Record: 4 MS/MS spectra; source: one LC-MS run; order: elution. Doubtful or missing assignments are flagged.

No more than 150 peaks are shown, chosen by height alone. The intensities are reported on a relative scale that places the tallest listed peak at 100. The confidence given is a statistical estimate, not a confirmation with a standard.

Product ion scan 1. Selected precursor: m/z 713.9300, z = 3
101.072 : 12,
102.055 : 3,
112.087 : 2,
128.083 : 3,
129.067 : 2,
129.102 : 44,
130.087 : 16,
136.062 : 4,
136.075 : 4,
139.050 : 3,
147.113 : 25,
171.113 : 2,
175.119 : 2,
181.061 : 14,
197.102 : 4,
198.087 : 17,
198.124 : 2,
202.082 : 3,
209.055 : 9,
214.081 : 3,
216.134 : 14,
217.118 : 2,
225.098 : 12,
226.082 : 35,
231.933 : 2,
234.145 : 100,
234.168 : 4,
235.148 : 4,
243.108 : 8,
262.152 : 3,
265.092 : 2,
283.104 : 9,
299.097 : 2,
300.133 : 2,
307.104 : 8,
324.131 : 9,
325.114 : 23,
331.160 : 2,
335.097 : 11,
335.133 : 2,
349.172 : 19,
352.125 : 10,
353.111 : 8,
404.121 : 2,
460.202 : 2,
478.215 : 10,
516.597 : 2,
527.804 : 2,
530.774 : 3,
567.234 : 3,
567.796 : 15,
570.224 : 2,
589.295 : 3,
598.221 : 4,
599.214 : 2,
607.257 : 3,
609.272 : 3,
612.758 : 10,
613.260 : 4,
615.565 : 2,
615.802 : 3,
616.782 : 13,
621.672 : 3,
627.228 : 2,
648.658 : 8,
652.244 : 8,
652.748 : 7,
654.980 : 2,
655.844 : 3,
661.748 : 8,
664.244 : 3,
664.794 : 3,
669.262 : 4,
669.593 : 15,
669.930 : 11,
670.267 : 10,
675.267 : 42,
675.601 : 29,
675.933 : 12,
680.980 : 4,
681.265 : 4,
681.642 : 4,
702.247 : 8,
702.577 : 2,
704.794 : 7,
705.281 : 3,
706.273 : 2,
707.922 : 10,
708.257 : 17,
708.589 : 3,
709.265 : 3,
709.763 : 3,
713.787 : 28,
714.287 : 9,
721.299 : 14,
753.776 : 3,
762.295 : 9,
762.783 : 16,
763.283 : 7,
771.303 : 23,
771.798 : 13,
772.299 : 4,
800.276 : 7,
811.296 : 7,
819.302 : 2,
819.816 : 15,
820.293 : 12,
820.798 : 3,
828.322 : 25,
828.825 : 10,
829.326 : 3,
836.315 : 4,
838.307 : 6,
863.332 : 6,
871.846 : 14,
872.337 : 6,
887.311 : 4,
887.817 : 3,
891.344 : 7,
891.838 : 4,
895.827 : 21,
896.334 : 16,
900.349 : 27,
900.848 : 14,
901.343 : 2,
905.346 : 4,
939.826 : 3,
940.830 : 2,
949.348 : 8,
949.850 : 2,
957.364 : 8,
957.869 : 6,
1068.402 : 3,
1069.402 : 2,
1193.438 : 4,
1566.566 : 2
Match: QNGSNDSDRYS[Phospho]DNEEDSK (very likely, 95%)
Intensity explained: 53% | Species: Homo sapiens | Observed mass: 2138.768 Da
What each peak is: a1 at 101.072, immonium E at 102.055, immonium R-NH3 at 112.087, y1-H2O at 129.102, y1-NH3 at 130.087, immonium Y at 136.075, y1 at 147.113, internal-SN at 202.082, y2-H2O at 216.134, y2-NH3 at 217.118, b2-H2O at 225.098, b2-NH3 at 226.082, y2 at 234.145, y2 13C at 235.148, b2 at 243.108, b3-NH3 at 283.104, b3 at 300.133, y3-H2O at 331.160, y3 at 349.172, y4-H2O at 460.202, y4 at 478.215, b6-H2O at 598.221, y5 at 607.257, y10-H3PO4²⁺ at 612.758, y10-H3PO4²⁺ 13C at 613.260, y10²⁺ at 661.748, parent-H3PO4³⁺ at 681.265, parent-H2O³⁺ at 707.922, parent-NH3³⁺ at 708.257, parent-NH3³⁺ 13C at 708.589, y6 at 721.299, y12-H2O²⁺ at 753.776, y12²⁺ at 762.783, y12²⁺ 13C at 763.283, y13-H3PO4²⁺ at 771.303, y13-H3PO4²⁺ 13C at 771.798, y13-H3PO4²⁺ 13C2 at 772.299, b8-H2O at 800.276, y7-NH3 at 819.302, y13²⁺ at 820.293, y13²⁺ 13C at 820.798, y14-H3PO4²⁺ at 828.322, y14-H3PO4²⁺ 13C at 828.825, y14-H3PO4²⁺ 13C2 at 829.326, y15-H3PO4²⁺ at 871.846, b15-H2O²⁺ at 887.311, b15-H2O²⁺ 13C at 887.817, y16-H3PO4²⁺ at 900.349, y16-H3PO4²⁺ 13C at 900.848, y16-H3PO4²⁺ 13C2 at 901.343, y8-H3PO4 at 905.346, y16²⁺ at 949.348, y16²⁺ 13C at 949.850, b9-NH3 at 957.364, y9-H3PO4 at 1068.402, y9-H3PO4 13C at 1069.402

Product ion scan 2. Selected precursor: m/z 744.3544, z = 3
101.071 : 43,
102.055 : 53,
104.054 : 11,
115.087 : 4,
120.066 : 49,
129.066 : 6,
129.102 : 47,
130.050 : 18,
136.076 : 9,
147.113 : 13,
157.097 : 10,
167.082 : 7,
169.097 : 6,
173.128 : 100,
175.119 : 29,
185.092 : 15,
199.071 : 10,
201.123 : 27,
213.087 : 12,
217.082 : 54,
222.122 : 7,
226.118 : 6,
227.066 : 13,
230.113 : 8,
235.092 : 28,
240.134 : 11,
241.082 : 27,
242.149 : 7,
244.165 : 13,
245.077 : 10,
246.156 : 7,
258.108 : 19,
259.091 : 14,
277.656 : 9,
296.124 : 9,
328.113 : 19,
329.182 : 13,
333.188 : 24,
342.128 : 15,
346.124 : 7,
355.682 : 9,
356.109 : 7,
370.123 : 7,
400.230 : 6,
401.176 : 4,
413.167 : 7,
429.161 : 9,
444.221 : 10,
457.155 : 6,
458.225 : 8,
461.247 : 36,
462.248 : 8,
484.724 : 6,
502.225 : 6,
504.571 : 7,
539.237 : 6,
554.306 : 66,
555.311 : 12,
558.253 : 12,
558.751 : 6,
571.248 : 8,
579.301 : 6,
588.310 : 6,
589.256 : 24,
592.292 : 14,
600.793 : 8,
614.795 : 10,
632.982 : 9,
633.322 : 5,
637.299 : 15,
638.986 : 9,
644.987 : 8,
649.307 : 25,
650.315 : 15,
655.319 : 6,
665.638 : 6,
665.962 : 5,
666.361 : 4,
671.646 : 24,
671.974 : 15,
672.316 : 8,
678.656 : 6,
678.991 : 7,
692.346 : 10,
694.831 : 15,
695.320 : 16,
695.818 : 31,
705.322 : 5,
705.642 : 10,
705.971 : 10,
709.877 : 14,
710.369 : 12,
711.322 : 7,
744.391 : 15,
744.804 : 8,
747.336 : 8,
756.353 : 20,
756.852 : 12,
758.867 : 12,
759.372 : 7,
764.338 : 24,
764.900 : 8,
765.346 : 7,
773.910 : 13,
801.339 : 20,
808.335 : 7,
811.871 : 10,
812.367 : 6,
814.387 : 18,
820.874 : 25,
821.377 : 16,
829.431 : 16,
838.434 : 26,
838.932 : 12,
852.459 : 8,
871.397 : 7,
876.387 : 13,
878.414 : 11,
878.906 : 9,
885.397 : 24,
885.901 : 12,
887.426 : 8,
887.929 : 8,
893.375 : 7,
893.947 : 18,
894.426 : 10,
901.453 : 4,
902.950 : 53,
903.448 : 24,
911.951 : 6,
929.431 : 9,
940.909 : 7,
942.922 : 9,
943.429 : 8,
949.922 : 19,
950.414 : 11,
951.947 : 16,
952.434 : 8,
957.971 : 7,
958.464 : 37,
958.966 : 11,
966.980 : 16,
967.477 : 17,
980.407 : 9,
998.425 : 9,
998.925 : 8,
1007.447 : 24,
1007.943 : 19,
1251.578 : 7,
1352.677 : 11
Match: SLQEEQSRPPTAVSS[Phospho]PGGPAR (likely, 65%); alternatively SLQEEQSRPPTAVS[Phospho]SPGGPAR (long shot, 35%)
Species: Homo sapiens | Observed mass: 2230.041 Da
What each peak is for the leading candidate: immonium Q at 101.071, immonium E at 102.055, a2 at 173.128, y1 at 175.119, b2 at 201.123, internal-GPA at 226.118, y2 at 246.156, y6²⁺ at 277.656, b3 at 329.182, y8-H3PO4²⁺ at 355.682, y4 at 400.230, b4 at 458.225, y6 at 554.306, y6 13C at 555.311, y13-H3PO4²⁺ at 588.310, y13²⁺ at 637.299, y14-H3PO4²⁺ at 666.361, y15-H3PO4²⁺ at 709.877, y15²⁺ at 758.867, y15²⁺ 13C at 759.372, y16-H3PO4²⁺ at 773.910, y8 at 808.335, y16-NH3²⁺ at 814.387, y17-H3PO4²⁺ at 838.434, y17-H3PO4²⁺ 13C at 838.932, y17-H2O²⁺ at 878.414, y17²⁺ at 887.426, y17²⁺ 13C at 887.929, y18-H3PO4²⁺ at 902.950, y18-H3PO4²⁺ 13C at 903.448, y18²⁺ at 951.947, b8 at 958.464, y19-H3PO4²⁺ at 966.980, y19-H3PO4²⁺ 13C at 967.477, y19-NH3²⁺ at 1007.447, y19-NH3²⁺ 13C at 1007.943

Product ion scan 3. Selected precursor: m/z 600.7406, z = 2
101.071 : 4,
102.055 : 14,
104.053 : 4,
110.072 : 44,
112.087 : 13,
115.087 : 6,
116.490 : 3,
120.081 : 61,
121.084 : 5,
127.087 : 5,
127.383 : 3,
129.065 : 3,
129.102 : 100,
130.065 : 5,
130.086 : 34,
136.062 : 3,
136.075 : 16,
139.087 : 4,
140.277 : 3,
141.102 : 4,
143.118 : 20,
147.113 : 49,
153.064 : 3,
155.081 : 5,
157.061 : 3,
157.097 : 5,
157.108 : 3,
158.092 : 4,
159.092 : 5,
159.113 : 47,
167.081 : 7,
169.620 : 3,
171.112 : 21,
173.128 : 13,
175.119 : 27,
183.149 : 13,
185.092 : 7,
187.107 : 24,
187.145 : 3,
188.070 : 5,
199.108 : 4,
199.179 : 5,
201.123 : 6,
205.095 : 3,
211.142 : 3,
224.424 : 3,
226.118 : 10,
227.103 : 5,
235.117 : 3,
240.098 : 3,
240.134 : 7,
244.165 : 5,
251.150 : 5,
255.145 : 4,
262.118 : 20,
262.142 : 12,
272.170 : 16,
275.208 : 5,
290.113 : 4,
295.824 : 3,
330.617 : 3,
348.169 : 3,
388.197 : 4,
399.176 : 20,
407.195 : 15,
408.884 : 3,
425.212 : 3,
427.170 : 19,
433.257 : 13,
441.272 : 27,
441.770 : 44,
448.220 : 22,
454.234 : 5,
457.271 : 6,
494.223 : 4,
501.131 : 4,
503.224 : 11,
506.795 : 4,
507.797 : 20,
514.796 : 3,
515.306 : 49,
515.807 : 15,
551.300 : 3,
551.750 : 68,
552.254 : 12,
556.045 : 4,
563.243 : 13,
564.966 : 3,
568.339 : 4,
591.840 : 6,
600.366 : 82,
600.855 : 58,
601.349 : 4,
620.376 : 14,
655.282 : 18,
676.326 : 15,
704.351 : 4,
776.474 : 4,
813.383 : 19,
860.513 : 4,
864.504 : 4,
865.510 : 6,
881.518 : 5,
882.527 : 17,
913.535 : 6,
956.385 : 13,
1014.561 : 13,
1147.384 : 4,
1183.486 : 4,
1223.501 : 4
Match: GS[Phospho]YHLDWDK (near certain, 99%)
Intensity explained: 33% | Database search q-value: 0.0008 | Species: Homo sapiens | Observed mass: 1199.467 Da
What each peak is: immonium H at 110.072, y1-H2O at 129.102, y1-NH3 at 130.086, immonium Y at 136.075, y1 at 147.113, immonium W at 159.092, y2 at 262.142, b3-H3PO4 at 290.113, y6²⁺ at 407.195, b4-H3PO4 at 427.170, y3 at 448.220, parent-H3PO4²⁺ at 551.750, internal-HLDW at 552.254, y4 at 563.243, b6-H3PO4 at 655.282, y5 at 676.326, y6 at 813.383, b8-H3PO4 at 956.385

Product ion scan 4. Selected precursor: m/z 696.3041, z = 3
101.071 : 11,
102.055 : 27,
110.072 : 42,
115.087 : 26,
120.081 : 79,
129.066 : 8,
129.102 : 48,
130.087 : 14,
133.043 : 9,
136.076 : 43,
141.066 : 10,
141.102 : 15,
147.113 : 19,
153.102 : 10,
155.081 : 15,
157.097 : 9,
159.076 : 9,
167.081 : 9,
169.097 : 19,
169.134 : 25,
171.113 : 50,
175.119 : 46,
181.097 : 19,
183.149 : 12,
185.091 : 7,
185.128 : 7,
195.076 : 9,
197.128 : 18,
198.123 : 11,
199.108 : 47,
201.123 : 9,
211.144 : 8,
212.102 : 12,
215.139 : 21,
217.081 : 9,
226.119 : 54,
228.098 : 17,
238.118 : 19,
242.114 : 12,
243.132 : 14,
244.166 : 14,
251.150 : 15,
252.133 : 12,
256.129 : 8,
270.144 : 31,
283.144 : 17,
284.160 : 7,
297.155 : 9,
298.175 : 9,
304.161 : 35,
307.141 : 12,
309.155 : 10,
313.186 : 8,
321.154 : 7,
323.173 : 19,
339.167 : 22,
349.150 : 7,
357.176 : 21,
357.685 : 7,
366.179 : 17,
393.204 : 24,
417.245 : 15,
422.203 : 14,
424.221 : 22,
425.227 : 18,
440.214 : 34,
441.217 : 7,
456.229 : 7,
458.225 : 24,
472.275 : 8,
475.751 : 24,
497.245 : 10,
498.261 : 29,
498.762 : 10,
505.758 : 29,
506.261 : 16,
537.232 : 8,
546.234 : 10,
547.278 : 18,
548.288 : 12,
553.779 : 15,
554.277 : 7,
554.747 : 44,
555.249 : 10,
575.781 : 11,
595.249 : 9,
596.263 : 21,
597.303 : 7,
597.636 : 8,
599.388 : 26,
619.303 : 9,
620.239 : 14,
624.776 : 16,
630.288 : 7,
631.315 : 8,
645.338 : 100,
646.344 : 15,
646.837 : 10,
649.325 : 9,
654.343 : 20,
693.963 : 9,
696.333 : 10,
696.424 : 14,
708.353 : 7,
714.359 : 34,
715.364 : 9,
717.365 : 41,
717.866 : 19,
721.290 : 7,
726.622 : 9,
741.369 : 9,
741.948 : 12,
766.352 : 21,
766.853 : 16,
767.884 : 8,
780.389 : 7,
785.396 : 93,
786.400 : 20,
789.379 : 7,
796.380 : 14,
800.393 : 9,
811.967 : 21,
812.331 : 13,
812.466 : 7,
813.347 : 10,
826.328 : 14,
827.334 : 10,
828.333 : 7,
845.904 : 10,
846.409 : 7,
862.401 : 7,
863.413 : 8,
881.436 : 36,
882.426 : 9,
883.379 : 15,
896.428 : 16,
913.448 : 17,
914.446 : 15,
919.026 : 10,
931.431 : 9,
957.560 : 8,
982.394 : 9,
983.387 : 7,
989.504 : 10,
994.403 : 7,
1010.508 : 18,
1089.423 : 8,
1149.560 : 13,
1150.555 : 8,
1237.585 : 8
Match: TPASTPVSGT[Phospho]PQAS[Phospho]PMIER (very likely, 95%)
Intensity explained: 51% | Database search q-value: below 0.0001 | Species: Homo sapiens | Observed mass: 2085.890 Da
What each peak is: immonium Q at 101.071, immonium E at 102.055, internal-AS-H2O at 141.066, internal-PA-CO at 141.102, internal-AS at 159.076, internal-PA at 169.097, internal-PV-CO at 169.134, a2 at 171.113, y1 at 175.119, b2-H2O at 181.097, internal-PV at 197.128, internal-PQ-CO at 198.123, b2 at 199.108, internal-IE-CO at 215.139, internal-PQ at 226.119, internal-PAS-H2O at 238.118, internal-IE at 243.132, b3-H2O at 252.133, internal-PAS at 256.129, b3 at 270.144, internal-PVS at 284.160, internal-PQA at 297.155, internal-TPV at 298.175, y2 at 304.161, y5²⁺ at 323.173, b4-H2O at 339.167, b4 at 357.176, y6-H3PO4²⁺ at 357.685, y7-H3PO4²⁺ at 393.204, y3 at 417.245, b5-H2O at 440.214, b5-H2O 13C at 441.217, b5 at 458.225, y9-H3PO4²⁺ at 505.758, y9-H3PO4²⁺ 13C at 506.261, y9-NH3²⁺ at 546.234, y4 at 548.288, y9²⁺ at 554.747, y9²⁺ 13C at 555.249, y10-H3PO4²⁺ at 596.263, y11-H3PO4²⁺ at 624.776, y5 at 645.338, y5 13C at 646.344, b7 at 654.343, y6-H3PO4 at 714.359, y6-H3PO4 13C at 715.364, y14-H3PO4²⁺ at 766.352, y14-H3PO4²⁺ 13C at 766.853, b9-H2O at 780.389, y7-H3PO4 at 785.396, y7-H3PO4 13C at 786.400, y6 at 812.331, b10-H3PO4 at 881.436, y7 at 883.379, y8-H3PO4 at 913.448, y8-H3PO4 13C at 914.446, y8-NH3 at 994.403, y9-H3PO4 at 1010.508

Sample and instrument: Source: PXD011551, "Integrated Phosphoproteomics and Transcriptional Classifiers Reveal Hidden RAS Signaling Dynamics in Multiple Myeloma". Sample from Homo sapiens. Cells lysed in guanidine HCl, trypsin digested, desalted on C18, phosphopeptides enriched by Fe3+-IMAC; nanoLC 3.5 h gradient on C18, Q Exactive Plus, data-dependent HCD, label-free. Conditions of this sample: health: multiple myeloma; strain: MM.1S; extract: phosphopeptide enrichment (Fe3+-IMAC). Enzymatic digestion was performed using trypsin. Acquired on Q Exactive Plus with HCD.